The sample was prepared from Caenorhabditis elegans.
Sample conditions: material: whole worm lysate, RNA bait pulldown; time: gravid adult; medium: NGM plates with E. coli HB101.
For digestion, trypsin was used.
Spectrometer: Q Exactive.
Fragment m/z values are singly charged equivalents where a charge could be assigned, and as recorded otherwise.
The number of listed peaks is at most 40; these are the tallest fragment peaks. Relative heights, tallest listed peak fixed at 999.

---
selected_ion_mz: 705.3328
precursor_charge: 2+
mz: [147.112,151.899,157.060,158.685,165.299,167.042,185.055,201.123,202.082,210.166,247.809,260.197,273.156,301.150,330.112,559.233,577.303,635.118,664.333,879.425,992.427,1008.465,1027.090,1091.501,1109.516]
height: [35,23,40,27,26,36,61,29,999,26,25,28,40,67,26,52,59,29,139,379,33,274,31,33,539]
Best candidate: SNVTESQSGEMLK 99%
Modified residues: none
Monoisotopic mass: 1408.6504 Da
Mass error: +0.5 ppm
Explained intensity: 88%
Source protein: Importin N-terminal domain-containing protein (imb-1, Q9BIB8)
Species: Caenorhabditis elegans
Observed mass: 1408.651 Da
Stretches of unproven order: S1-N2, S6-Q7, G9-M11
Identified fragments: y1 (147.112); y2 (260.197); y5 (577.303); y6 (664.333); y8 (879.425); y9 (1008.465); y10 (1109.516); b2 (202.082); b3 (301.150); y10-H2O (1091.501); b2-NH3 (185.055); a3 (273.156); int(VT) (201.123)